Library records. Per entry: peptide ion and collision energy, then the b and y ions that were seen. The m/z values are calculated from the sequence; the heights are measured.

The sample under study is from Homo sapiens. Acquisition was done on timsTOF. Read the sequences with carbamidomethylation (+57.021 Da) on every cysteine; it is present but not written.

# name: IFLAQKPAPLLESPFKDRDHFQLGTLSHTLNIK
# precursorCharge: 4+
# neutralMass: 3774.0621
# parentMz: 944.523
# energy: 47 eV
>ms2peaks
- [374.240, 0.785] [y3]
- [374.244, 0.255] [b3]
- [445.281, 0.785] [b4]
- [540.334, 0.843] [b10^2]
- [588.372, 0.676] [y5]
- [798.487, 0.363] [b7]
- [869.524, 0.382] [b8]
- [891.022, 0.088] [b16^2]
- [940.510, 0.941] [y16^2]
- [1026.586, 1.000] [b18^2]
- [1184.132, 0.382] [y20^2]
END

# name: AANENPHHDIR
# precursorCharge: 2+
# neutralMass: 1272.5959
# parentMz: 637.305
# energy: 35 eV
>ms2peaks
- [288.203, 1.000] [y2]
- [386.167, 0.955] [b4]
- [403.230, 0.886] [y3]
- [500.210, 0.818] [b5]
- [540.289, 0.761] [y4]
- [677.348, 0.602] [y5]
- [734.322, 0.852] [b7]
- [774.401, 0.432] [y6]
- [888.443, 0.534] [y7]
- [986.407, 0.591] [b9]
- [1017.486, 0.864] [y8]
- [1099.492, 0.852] [b10]
END

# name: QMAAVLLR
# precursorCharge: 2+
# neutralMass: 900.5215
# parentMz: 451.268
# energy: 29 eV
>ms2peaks
- [288.203, 0.306] [y2]
- [401.287, 0.268] [y3]
- [500.355, 0.503] [y4]
- [571.393, 0.870] [y5]
- [614.333, 0.081] [b6]
- [642.430, 1.000] [y6]
- [773.470, 0.250] [y7]
END

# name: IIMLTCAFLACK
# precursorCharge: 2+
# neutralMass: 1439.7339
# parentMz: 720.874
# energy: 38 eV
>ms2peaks
- [227.175, 0.563] [b2]
- [307.143, 0.895] [y2]
- [358.216, 0.260] [b3]
- [378.181, 0.500] [y3]
- [471.300, 0.430] [b4]
- [491.265, 0.197] [y4]
- [572.348, 0.401] [b5]
- [638.333, 0.669] [y5]
- [709.370, 0.465] [y6]
- [803.415, 0.416] [b7]
- [869.401, 0.465] [y7]
- [970.448, 1.000] [y8]
- [1083.533, 0.183] [y9]
- [1214.573, 0.331] [y10]
END

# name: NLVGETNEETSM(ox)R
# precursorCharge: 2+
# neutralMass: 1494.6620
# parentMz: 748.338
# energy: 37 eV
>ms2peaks
- [228.134, 0.598] [b2]
- [327.203, 0.589] [b3]
- [409.186, 0.785] [y3]
- [510.234, 0.093] [y4]
- [639.277, 0.430] [y5]
- [768.319, 0.645] [y6]
- [857.400, 1.000] [b8]
- [983.410, 0.421] [y8]
- [1112.452, 0.748] [y9]
- [1169.474, 0.290] [y10]
- [1268.542, 0.290] [y11]
END

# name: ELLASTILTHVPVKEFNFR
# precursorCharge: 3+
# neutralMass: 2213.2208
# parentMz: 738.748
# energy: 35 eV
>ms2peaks
- [356.218, 0.466] [b3]
- [427.255, 0.428] [b4]
- [470.256, 0.503] [y7^2]
- [514.287, 0.410] [b5]
- [518.782, 0.721] [y8^2]
- [540.308, 0.528] [b10^2]
- [568.317, 0.292] [y9^2]
- [583.299, 0.522] [y4]
- [615.335, 0.385] [b6]
- [636.846, 0.062] [y10^2]
- [687.370, 0.472] [y11^2]
- [712.341, 0.267] [y5]
- [743.912, 0.665] [y12^2]
- [800.454, 0.335] [y13^2]
- [850.978, 0.590] [y14^2]
- [894.494, 0.833] [y15^2]
- [930.012, 0.565] [y16^2]
- [939.505, 0.342] [y7]
- [986.554, 1.000] [y17^2]
- [1036.557, 0.193] [y8]
- [1079.609, 0.373] [b10]
- [1135.626, 0.255] [y9]
- [1272.685, 0.311] [y10]
END

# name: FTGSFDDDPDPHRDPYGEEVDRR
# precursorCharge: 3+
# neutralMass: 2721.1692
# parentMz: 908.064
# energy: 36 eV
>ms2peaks
- [331.220, 0.702] [y2]
- [560.773, 0.661] [y9^2]
- [655.272, 0.911] [b6]
- [770.299, 1.000] [b7]
- [813.393, 0.855] [y13^2]
- [885.326, 0.677] [b8]
- [919.432, 0.541] [y15^2]
- [976.946, 0.557] [y16^2]
- [1034.459, 0.436] [y17^2]
- [1097.406, 0.669] [b10]
- [1120.538, 0.460] [y9]
END

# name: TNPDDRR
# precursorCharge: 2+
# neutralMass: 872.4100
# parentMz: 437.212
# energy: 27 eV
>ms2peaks
- [216.098, 0.417] [b2]
- [331.220, 0.386] [y2]
- [428.178, 1.000] [b4]
- [446.247, 0.098] [y3]
- [561.274, 0.417] [y4]
- [658.327, 0.374] [y5]
- [699.306, 0.061] [b6]
END

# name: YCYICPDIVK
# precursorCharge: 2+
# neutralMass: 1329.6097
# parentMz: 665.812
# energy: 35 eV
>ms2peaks
- [324.101, 1.000] [b2]
- [487.165, 0.089] [b3]
- [571.345, 0.386] [y5]
- [600.249, 0.792] [b4]
- [731.376, 0.752] [y6]
- [844.460, 0.089] [y7]
- [1007.523, 0.475] [y8]
END

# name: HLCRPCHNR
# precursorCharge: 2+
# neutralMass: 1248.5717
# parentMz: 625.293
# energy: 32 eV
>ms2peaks
- [251.150, 0.840] [b2]
- [567.282, 0.440] [b4]
- [586.251, 1.000] [y4]
- [683.304, 0.940] [y5]
- [961.424, 0.440] [b7]
END

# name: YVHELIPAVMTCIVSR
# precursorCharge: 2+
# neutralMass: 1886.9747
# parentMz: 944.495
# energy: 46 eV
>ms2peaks
- [400.198, 0.779] [b3]
- [529.241, 0.365] [b4]
- [642.325, 0.202] [b5]
- [755.409, 0.510] [b6]
- [866.422, 1.000] [y7]
- [923.499, 0.115] [b8]
- [1133.581, 0.471] [y10]
END

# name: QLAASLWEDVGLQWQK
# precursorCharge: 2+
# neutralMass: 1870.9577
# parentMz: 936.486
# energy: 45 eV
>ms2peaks
- [384.224, 0.796] [b4]
- [461.251, 0.989] [y3]
- [589.309, 1.000] [y4]
- [759.415, 0.247] [y6]
- [858.483, 0.774] [y7]
- [973.510, 0.269] [y8]
- [1102.553, 0.656] [y9]
- [1288.632, 0.344] [y10]
END

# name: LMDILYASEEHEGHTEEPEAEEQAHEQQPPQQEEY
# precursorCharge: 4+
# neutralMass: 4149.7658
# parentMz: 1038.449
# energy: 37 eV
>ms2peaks
- [360.159, 0.383] [b3]
- [440.166, 0.449] [y3]
- [568.225, 0.413] [y4]
- [586.327, 0.419] [b5]
- [793.336, 0.263] [y6]
- [890.389, 1.000] [y7]
- [1275.549, 0.371] [y10]
END